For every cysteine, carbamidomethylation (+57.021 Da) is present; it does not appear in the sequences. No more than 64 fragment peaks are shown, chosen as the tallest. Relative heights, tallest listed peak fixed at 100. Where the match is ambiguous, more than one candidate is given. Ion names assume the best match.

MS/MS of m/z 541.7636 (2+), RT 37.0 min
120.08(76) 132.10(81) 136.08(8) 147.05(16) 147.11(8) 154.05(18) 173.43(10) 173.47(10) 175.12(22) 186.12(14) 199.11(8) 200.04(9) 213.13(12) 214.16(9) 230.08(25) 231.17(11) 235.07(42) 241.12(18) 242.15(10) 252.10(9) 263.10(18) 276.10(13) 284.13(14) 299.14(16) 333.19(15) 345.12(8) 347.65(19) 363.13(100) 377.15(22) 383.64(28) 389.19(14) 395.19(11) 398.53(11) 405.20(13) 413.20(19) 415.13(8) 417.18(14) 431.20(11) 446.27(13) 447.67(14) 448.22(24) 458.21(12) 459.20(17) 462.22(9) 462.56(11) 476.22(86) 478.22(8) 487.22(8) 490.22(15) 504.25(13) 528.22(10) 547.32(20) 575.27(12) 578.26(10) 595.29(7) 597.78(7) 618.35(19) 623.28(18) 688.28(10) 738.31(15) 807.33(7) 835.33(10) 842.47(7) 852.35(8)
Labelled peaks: {"b3+": 363.13, "b4+": 476.22, "y1+": 132.10, "Imm-F": 120.08, "b2+": 235.07, "int(DN)": 230.08, "a4+": 448.22, "b5+": 623.28, "int(FD)": 263.10, "b3-CH4SO+": 299.14, "b6+": 738.31, "int(M(+15.99)Q)": 276.10, "b4-H2O+": 458.21, "y2+": 231.17, "int(QL)": 242.15, "b7-NH3+": 835.33, "int(QL-CO)": 214.16, "b3-H2O+": 345.12, "b7+": 852.35, "a5+": 595.29}
Candidate: SM(+15.99)QLFDNVI
Confidence: firm
Mods: oxidation on M2
Molecular formula: C47H75N11O16S
Monoisotopic mass: 1081.5114 Da
Precursor mass error: +1.2 ppm
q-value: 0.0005
Organism: Mus musculus
Measured neutral mass: 1081.513 Da

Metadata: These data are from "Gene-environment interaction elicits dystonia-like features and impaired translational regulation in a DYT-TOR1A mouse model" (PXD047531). The sample was taken from Mus musculus. Recorded for this sample: material: cerebral cortex; treatment: naive (no nerve injury); fraction: 5. Proteins were proteolysed with trypsin. Peptides were fragmented with HCD and the spectra were recorded on Orbitrap Fusion.